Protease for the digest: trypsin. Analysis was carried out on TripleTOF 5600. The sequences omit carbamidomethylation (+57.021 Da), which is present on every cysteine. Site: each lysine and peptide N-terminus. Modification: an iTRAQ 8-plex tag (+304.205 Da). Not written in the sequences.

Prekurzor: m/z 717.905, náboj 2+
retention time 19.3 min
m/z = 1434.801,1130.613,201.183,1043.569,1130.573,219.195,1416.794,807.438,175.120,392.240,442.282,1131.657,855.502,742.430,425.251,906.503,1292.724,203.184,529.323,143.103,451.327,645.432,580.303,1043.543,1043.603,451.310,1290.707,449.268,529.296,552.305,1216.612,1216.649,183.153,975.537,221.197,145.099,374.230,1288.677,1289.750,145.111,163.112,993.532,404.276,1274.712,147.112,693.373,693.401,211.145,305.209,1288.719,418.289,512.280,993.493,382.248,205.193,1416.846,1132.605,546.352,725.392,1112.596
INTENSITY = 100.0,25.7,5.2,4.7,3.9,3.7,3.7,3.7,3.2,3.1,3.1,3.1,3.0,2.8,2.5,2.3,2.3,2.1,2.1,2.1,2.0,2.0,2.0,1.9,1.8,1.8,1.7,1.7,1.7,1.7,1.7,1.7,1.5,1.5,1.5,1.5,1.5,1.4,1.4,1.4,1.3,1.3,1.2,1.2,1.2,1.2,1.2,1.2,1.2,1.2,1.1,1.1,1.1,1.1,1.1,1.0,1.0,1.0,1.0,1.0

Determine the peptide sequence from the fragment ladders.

Precursor: m/z 717.905; charge: 2+; neutral mass: 1433.795 Da.

Beginning at water plus a proton (19.018), read the y ions from the C-terminus:
y1 175.120: +156.102 = R
y 442.282: +267.162 = residues not identified by this step
y 742.430: +300.148 = residues not identified by this step
y 855.502: +113.072 = L/I
y 1043.569: +188.067 = possibly G + M, or S + T
Gap between the last y ion and the whole peptide (MH+): 391.23 = S with the terminal +304.21

Take a proton (1.007) as the start and read the b series from the N-terminus:
b1 392.240: +391.233 = S with the terminal +304.21
b2 449.268: +57.028 = G
b3 580.303: +131.035 = M
b4 693.401: +113.098 = L/I
b5 807.438: +114.037 = N
b6 906.503: +99.065 = V
b7 993.532: +87.029 = S

Sequence with mass gaps: SGMLNVS[267.162]R. Each L may be isoleucine.

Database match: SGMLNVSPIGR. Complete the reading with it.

267.162: PIG, 267.158 by calculation
The peptide's calculated mass is 1433.797 Da.

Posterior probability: 99%
Labelled peaks:
1434.801: prec
1043.569: y10
807.438: b5
175.120: y1
392.240: b1
442.282: y4
855.502: y8
742.430: y7
425.251: y4-NH3
906.503: b6
580.303: b3
449.268: b2
552.305: a3
975.537: b7-H2O
993.532: b7
693.401: b4
512.280: y5-NH3
725.392: y7-NH3